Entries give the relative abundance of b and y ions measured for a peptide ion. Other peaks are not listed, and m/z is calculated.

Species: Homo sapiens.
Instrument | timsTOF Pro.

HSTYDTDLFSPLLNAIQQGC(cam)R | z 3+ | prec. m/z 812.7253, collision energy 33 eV
335.1496 39 y2
520.2296 85 y4
530.2719 100 y9++
584.2513 58 b10++
635.3403 19 y11++
648.2882 52 y5
678.8563 49 y12++
761.3723 60 y6
820.3108 20 b7
832.4094 73 y7
838.4017 61 b15++
933.3948 58 b8
946.4523 27 y8
1059.5364 30 y9
1080.4633 30 b9
1167.4952 13 b10
1172.6205 17 y10
1269.6732 12 y11
1377.6321 39 b12

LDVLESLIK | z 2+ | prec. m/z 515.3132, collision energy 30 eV
260.1969 40 y2
328.1867 97 b3
441.2708 78 b4
460.3130 59 y4
589.3555 63 y5
702.4396 76 y6
801.5081 100 y7
916.5350 86 y8

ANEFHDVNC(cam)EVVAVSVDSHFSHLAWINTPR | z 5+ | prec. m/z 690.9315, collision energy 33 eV
272.1717 69 y2
373.2194 29 y3
462.1983 5 b4
487.2623 73 y4
544.2167 87 b9++
599.2573 51 b5
600.3464 75 y5
608.7380 44 b10++
658.2722 79 b11++
714.2842 42 b6
739.8862 43 y12++
783.4022 73 y13++
786.4257 64 y6
813.3526 43 b7
840.9157 59 y14++
857.4628 100 y7
890.4499 39 y15++
927.3955 60 b8
933.9659 74 y16++
970.5469 84 y8
983.5001 5 y17++
1019.0187 76 y18++
1068.5529 65 y19++
1087.4261 23 b9
1107.6058 32 y9
1194.6378 36 y10
1216.4688 31 b10
1315.5372 21 b11
1341.7062 17 y11

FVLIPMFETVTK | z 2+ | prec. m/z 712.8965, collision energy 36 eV
360.2282 81 b3
448.2766 62 y4
724.3876 100 y6
855.4280 88 y7
952.4808 55 y8

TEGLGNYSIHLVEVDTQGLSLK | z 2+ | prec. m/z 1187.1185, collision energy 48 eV
746.4407 100 y7
1072.5059 36 b10
1089.5786 47 y10
1188.6471 53 y11
1284.6583 28 b12

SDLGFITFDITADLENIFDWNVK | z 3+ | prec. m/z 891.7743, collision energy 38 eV
360.2242 61 y3
373.1718 41 b4
520.2402 75 b5
546.3035 51 y4
633.3243 42 b6
661.3304 26 y5
732.3619 76 y12++
734.3719 5 b7
808.3988 100 y6
881.4404 45 b8
921.4828 47 y7
996.4673 24 b9
1035.5258 26 y8
1109.5514 55 b10
1164.5684 12 y9
1210.5990 38 b11
1392.6794 36 y11
1396.6631 15 b13
1564.7642 6 y13

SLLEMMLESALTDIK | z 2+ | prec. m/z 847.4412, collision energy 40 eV
314.2074 21 b3
443.2500 46 b4
476.2715 64 y4
574.2905 40 b5
589.3555 36 y5
660.3926 28 y6
705.3310 35 b6
747.4247 51 y7
818.4150 28 b7
876.4673 59 y8
989.5513 100 y9
1120.5918 55 y10
1251.6323 28 y11

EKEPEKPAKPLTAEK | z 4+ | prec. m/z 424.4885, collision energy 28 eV
258.1448 2 b2
276.1554 27 y2
347.1925 45 y3
387.1874 55 b3
448.2402 100 y4
477.7846 26 y9++
484.2402 26 b4
519.2849 29 b9++
606.3533 11 y11++
658.3770 29 y6
719.4010 22 y13++
786.4720 14 y7
857.5091 14 y8
954.5619 12 y9

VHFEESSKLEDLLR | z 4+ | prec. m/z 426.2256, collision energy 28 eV
237.1346 92 b2
288.2030 99 y2
384.2030 48 b3
401.2871 49 y3
513.2456 58 b4
516.3140 90 y4
645.3566 81 y5
729.3203 64 b6
758.4407 100 y6
973.5677 42 y8

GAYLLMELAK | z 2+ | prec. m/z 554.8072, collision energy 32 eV
218.1499 89 y2
292.1292 56 b3
331.2340 75 y3
460.2766 83 y4
591.3171 74 y5
704.4011 100 y6
817.4852 90 y7
980.5485 10 y8

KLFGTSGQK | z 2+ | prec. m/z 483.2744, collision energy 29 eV
419.2249 99 y4
577.2940 94 y6
634.3559 59 b6
691.3774 84 b7
724.3624 83 y7
837.4465 100 y8

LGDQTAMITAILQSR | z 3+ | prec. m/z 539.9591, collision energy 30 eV
503.2936 78 y4
586.2831 75 b6
687.4148 58 y6
717.3236 100 b7
788.4625 38 y7
830.4077 78 b8

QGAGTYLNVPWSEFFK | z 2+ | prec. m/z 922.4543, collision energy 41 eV
314.1459 78 b4
415.1936 54 b5
441.2496 51 y3
570.2922 100 y4
657.3243 35 y5
805.3839 36 b8
904.4523 56 b9
940.4564 34 y7
1039.5248 27 y8
1153.5676 21 y9
1266.6517 5 y10
1274.6165 25 b12
1429.7151 13 y11